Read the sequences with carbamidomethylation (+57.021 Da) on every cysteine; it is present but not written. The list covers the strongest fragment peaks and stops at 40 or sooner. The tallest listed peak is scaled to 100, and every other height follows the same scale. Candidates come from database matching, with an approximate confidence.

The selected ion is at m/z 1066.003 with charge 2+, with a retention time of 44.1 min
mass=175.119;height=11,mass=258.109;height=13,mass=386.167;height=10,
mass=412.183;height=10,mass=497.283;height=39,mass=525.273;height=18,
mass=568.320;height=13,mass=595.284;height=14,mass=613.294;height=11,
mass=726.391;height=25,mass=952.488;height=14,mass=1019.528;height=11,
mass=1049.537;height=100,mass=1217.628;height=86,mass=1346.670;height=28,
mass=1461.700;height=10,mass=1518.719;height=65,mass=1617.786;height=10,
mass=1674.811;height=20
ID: GEAGAAGVGDEPAPPEGTAPGPAR, 0.99
Mods: none; Elemental formula: C89H139N27O34; Protein match: Protein FAM171A2 (FAM171A2, A8MVW0); Protein's organism: Homo sapiens; Observed mass: 2129.991 Da; Residues the ladder does not order: G1-A3, G4-A5, P12-A13, P15-E16, G17-T18, P20-A23
Interpreted peaks:
mz,ion
1049.537,y11
1217.628,y13
1518.719,y16
497.283,y5
1346.670,y14
726.391,y8
1674.811,y18
952.488,y10
595.284,b8-H2O
568.320,y6
258.109,b3
175.119,y1
613.294,b8
1617.786,y17
386.167,b5
1461.700,y15

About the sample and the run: The sample originates from Homo sapiens. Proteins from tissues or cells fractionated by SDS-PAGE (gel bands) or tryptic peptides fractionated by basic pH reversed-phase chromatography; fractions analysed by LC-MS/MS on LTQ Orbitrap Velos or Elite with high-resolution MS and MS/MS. Conditions of this sample: clinical group: histologically normal; time: fetal; material: brain; extract: basic reversed-phase peptide fractionation; method: basic reversed-phase fractionation, LTQ Orbitrap Elite; fraction: 01. Method used for fragmentation: HCD.